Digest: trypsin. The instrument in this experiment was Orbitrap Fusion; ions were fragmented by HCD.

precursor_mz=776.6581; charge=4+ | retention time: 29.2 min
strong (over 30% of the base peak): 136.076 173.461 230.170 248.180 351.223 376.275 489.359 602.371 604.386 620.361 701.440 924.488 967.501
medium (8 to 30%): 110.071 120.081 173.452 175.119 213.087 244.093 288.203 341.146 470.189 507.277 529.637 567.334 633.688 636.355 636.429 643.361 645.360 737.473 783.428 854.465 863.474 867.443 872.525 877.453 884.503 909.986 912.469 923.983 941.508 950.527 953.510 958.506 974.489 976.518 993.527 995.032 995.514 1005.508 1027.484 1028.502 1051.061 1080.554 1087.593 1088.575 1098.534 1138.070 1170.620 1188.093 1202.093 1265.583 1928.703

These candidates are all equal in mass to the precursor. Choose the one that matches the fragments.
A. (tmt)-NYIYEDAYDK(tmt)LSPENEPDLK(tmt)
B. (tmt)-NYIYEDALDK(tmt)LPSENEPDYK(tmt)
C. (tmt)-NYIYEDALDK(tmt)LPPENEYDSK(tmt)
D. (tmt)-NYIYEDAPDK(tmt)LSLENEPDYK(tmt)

Choose A, (tmt)-NYIYEDAYDK(tmt)LSPENEPDLK(tmt).

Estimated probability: 99%
Peak annotations:
- 136.076: imm(Y)
- 213.087: int(PD)
- 230.170: intact tag
- 244.093: int(EN)
- 341.146: int(PEN)
- 351.223: y4 2+
- 376.275: y1
- 470.189: int(PENE)
- 489.359: y2
- 507.277: b2
- 604.386: y3
- 620.361: b3
- 636.355: int(YDK(tmt))
- 701.440: y4
- 783.428: b4
- 867.443: b10 2+
- 912.469: b5
- 923.983: b11 2+
- 924.488: b11 2+ 13C
- 967.501: b12 2+
- 995.032: y13-NH3 2+
- 1027.484: b6
- 1080.554: b14 2+
- 1098.534: b7
- 1170.620: y8
- 1202.093: b16 2+